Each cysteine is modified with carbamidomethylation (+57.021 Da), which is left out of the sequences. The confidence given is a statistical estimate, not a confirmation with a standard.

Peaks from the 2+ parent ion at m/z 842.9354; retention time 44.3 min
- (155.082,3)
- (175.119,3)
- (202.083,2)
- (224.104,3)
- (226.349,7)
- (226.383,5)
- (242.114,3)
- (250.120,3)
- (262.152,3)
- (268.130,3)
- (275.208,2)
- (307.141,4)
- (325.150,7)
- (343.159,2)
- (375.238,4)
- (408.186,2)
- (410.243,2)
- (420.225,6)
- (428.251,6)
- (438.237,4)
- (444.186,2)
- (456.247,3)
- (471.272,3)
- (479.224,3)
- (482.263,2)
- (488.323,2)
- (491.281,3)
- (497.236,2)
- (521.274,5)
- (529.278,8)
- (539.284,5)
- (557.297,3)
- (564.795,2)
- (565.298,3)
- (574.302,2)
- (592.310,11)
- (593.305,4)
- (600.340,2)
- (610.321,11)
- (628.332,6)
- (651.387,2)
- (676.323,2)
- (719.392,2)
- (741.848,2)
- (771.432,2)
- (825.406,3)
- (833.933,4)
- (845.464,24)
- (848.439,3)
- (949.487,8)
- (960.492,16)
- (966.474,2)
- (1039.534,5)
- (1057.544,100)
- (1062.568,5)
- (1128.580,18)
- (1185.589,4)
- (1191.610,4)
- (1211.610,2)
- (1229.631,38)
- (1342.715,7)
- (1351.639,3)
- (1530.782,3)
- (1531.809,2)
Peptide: GPSTLTAPN(+0.98)GHYILSR
How sure: almost certain
Mods: deamidation on N9 | Formula: C74H117N21O24 | Precursor mass error: -1.1 ppm | Explained intensity: 72% | Taxon: Homo sapiens | Observed mass: 1683.856 Da | Residues whose order the peaks leave open: G1-P2, G10-H11
Peak assignments: {"y1": 175.119, "y2": 262.152, "y3": 375.238, "y4": 488.323, "y5": 651.387, "y7": 845.464, "y8": 960.492, "y9": 1057.544, "y9 2+": 529.278, "y10": 1128.580, "y10 2+": 564.795, "y11": 1229.631, "y12": 1342.715, "y14": 1530.782, "b2": 155.082, "b3": 242.114, "b4": 343.159, "b5": 456.247, "b6": 557.297, "b7": 628.332, "y9-H2O": 1039.534, "y11-H2O": 1211.610, "b3-H2O": 224.104, "b4-H2O": 325.150, "b5-H2O": 438.237, "b6-H2O": 539.284, "b7-H2O": 610.321, "a5": 428.251, "a7": 600.340, "precursor-H2O 2+": 833.933}

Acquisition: The biological material was derived from Homo sapiens. Conditions of this sample: strain: MCF7; material: cells; extract: pan-14-3-3 immunoprecipitation. Peptides were generated by digestion with trypsin. Instrument: Orbitrap Exploris 480 (fragmentation by HCD).